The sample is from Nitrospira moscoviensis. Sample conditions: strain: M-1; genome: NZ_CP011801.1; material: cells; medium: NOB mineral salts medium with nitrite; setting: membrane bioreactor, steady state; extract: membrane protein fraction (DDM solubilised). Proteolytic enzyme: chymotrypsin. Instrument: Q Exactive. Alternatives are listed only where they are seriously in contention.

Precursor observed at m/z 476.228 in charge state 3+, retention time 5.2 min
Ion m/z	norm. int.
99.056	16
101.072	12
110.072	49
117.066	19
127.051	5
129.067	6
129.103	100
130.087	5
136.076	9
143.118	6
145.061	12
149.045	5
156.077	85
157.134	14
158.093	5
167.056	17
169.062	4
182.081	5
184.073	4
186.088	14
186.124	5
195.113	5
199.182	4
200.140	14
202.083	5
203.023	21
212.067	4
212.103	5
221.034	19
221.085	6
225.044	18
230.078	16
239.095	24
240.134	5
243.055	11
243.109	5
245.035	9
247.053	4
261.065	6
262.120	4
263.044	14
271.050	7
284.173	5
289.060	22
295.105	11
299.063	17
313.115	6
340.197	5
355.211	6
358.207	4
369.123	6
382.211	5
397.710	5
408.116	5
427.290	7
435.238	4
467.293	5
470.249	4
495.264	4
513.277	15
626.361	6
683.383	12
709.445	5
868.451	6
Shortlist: {"GSNDNAGQGLGTAKH": 0.99}
Formula: C56H91N21O23
Intensity explained: 33%
Backbone bonds with an ion: 9 of 14
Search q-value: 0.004
Order not fixed by the main ion series: G1-S2, N3-N5, G7-Q8, G11-T12
Fragment assignments: immonium Q at 101.072, immonium H at 110.072, a2 at 117.066, b2-H2O at 127.051, b2 at 145.061, y1 at 156.077, int NAG at 243.109, y2 at 284.173, y3 at 355.211, int GTAK at 358.207, y8-NH3 2+ at 397.710, y10 2+ at 470.249, y5-H2O at 495.264, y5 at 513.277, y6 at 626.361, y7 at 683.383, y9 at 868.451